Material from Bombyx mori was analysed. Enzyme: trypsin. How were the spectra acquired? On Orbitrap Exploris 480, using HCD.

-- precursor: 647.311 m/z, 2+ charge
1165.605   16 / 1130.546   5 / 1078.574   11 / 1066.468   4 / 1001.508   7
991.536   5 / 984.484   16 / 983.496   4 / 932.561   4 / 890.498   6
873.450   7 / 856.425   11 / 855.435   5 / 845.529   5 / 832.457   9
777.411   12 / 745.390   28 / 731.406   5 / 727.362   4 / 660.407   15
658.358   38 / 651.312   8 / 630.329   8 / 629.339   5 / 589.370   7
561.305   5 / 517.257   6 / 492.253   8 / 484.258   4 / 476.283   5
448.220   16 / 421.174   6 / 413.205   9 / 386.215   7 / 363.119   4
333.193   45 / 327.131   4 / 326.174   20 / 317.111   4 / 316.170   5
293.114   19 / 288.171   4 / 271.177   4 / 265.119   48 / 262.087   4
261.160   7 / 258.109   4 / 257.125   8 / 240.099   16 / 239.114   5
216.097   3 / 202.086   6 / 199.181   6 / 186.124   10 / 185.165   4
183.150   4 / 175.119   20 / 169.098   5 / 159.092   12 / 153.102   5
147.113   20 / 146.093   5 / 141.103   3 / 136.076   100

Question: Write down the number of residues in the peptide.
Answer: It has 10 residues.

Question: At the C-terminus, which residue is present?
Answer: Residue: lysine (K).

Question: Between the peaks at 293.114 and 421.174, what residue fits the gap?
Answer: Difference 128.060, in line with glutamine (Q) (residue mass 128.059).

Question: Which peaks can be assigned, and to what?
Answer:
mz,ion
136.076,imm. Y
265.119,a_2
333.193,y_2
658.358,y_5
745.390,y_6
326.174,PLD internal
147.113,y_1
293.114,b_2
240.099,EQ-18 internal
448.220,y_3
984.484,y_8-17
159.092,imm. W
856.425,y_7-17
413.205,SPLD internal
492.253,y_8-18^2
257.125,QQ internal
1001.508,y_8
873.450,y_7
421.174,b_3
316.170,y_2-17
855.435,y_7-18
1130.546,y_9
561.305,y_4
258.109,EQ internal
983.496,y_8-18
216.097,QS internal

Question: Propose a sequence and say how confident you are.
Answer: {"YEQQSPLDWK": "firm"}

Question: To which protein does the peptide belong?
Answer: Laminin subunit beta-2 (A0A8R1WKK3), residues 631 to 640.

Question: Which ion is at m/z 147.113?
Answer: m/z 147.113 is y_1: the last residue (K), charge 1+.

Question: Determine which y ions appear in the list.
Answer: y1, y2, y3, y4, y5, y6, y7, y8 and y9.